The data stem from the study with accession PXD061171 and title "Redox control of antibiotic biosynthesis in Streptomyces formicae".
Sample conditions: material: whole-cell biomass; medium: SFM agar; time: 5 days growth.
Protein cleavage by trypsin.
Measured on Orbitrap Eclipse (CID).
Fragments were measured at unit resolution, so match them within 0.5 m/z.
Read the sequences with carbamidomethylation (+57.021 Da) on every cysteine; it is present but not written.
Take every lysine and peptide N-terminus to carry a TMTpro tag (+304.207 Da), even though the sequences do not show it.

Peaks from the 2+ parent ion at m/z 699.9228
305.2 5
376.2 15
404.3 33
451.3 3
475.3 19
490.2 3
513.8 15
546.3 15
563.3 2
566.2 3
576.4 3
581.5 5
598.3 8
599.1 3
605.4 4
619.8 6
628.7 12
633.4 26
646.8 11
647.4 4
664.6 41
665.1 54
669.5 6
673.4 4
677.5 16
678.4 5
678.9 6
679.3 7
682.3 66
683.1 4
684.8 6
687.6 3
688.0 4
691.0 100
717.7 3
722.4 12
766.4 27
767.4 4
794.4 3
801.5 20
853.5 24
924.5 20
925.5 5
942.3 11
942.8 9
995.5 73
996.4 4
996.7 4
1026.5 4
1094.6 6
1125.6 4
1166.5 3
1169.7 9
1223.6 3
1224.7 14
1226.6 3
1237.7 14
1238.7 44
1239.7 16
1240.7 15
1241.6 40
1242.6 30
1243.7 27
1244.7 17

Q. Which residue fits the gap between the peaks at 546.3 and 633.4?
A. The gap is 87.1, which matches serine (S), residue mass 87.0.

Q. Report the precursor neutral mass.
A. 1397.831 Da, found by subtracting 1.00728 from the m/z and multiplying the difference by 2.

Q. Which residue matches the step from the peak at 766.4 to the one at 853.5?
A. A residue mass of 87.0, that of serine (S), matches the observed gap of 87.1.

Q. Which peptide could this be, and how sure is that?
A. VAASPAPGAVVR, probability 99%

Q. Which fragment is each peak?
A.
376.2	a1
404.3	b1
475.3	b2
546.3	b3
598.3	y6
605.4	a4
633.4	b4
669.5	y7
691.0	precursor-H2O²⁺
766.4	y8
767.4	y8 13C
801.5	b6
853.5	y9
924.5	y10
925.5	y10 13C
995.5	y11
996.4	y11 13C
1026.5	b9
1125.6	b10
1224.7	b11